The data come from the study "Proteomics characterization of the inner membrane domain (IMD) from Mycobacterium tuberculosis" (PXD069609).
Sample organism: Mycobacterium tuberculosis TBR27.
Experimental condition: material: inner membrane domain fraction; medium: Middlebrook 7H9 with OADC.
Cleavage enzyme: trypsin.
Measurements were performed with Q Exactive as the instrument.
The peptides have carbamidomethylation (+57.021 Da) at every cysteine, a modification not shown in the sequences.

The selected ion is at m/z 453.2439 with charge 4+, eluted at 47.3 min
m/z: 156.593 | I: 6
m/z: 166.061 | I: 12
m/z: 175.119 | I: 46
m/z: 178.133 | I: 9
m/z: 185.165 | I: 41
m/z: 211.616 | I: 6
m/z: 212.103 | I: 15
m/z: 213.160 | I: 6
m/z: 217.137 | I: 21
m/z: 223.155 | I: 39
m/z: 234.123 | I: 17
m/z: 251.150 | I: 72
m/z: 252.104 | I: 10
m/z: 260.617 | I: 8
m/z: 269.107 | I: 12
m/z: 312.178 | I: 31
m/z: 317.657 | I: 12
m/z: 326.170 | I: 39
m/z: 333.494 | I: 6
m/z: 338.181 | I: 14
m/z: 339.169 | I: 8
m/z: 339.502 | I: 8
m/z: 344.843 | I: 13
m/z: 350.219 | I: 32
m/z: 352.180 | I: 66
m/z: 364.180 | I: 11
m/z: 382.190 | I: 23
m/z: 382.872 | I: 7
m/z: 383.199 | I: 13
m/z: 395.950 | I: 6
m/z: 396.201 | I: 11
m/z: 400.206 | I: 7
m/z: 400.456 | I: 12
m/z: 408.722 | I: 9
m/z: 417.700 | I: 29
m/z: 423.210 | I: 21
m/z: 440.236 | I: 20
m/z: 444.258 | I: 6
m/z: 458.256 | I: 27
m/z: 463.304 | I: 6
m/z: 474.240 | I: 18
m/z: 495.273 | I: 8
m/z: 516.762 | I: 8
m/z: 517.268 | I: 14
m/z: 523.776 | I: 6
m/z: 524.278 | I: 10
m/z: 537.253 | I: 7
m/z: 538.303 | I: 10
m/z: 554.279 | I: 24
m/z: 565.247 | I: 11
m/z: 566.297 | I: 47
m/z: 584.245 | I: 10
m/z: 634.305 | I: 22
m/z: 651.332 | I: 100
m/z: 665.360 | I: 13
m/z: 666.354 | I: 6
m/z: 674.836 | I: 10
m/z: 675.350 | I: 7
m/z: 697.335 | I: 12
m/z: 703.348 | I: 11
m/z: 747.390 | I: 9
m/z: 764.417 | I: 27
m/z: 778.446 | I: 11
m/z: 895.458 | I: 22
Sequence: VLHISDLHMLPNQHR
Conf.: firm
Mods: none | Formula: C79H128N26O21S | Matched intensity: 65% | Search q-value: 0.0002 | Species: Mycobacterium tuberculosis | Precursor neutral mass: 1808.946 Da | Order taken from the database: V1-L2, S5-D6
Fragment ions:
651.332  y(5)
251.150  int(LH)
175.119  y(1)
185.165  a(2)
223.155  int(LH-CO)
326.170  y(5) 2+
350.219  b(3)
312.178  y(2)
458.256  b(8) 2+
764.417  y(6)
554.279  y(4)
382.190  int(LHM)
895.458  y(7)
634.305  y(5)-NH3
423.210  y(3)-NH3
440.236  y(3)
212.103  int(PN)
338.181  int(HIS)
383.199  int(LHM) M+1
344.843  y(8) 3+
665.360  b(6)
317.657  y(5)-NH3 2+
400.456  y(13) 4+ M+1
269.107  int(HM)
778.446  b(7)
747.390  y(6)-NH3
516.762  y(8) 2+
495.273  int(LHML)
537.253  y(4)-NH3
400.206  y(13) 4+
523.776  b(9) 2+
156.593  y(2) 2+
666.354  b(6) M+1
213.160  b(2)
463.304  b(4)